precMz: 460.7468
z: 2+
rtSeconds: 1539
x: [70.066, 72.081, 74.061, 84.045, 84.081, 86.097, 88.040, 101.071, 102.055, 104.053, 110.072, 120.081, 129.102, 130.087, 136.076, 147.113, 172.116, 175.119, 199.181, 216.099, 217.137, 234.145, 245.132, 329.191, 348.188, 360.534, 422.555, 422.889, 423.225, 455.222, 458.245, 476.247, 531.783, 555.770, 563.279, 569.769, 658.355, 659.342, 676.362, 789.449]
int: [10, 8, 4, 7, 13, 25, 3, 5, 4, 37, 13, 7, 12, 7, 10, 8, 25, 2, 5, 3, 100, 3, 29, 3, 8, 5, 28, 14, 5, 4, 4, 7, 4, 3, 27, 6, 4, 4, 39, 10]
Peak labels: Imm-Q-NH3 84.045, Imm-K-NH3 84.081, Imm-L/I 86.097, Imm-Q 101.071, Imm-M 104.053, y1-H2O 129.102, y1-NH3 130.087, y1 147.113, int SQ 216.099, a2 217.137, y2 234.145, b2 245.132, y3 348.188, y4 476.247, y5 563.279, y6-H2O 658.355, y6-NH3 659.342, y6 676.362, y7 789.449
ID: MLLSQNSK
How sure: 99%
Chemical formula: C38H69N11O13S
Calculated mass: 919.4797 Da
Intensity explained: 68%
Bond coverage: 7 of 7
Protein: Zinc finger and BTB domain-containing protein 8A (ZBTB8A, Q96BR9)
Position in protein: 51-58
Taxon: Homo sapiens

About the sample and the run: Sample species: Homo sapiens. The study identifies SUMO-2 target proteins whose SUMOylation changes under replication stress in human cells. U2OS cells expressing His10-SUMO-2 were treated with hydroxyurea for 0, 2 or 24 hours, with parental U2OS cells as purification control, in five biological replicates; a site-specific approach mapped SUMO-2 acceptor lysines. Sample details: strain: U2OS; treatment: untreated; time: 0 h; extract: His10-SUMO-2 conjugate purification (denaturing). Digest: trypsin. Fragmentation technique: HCD.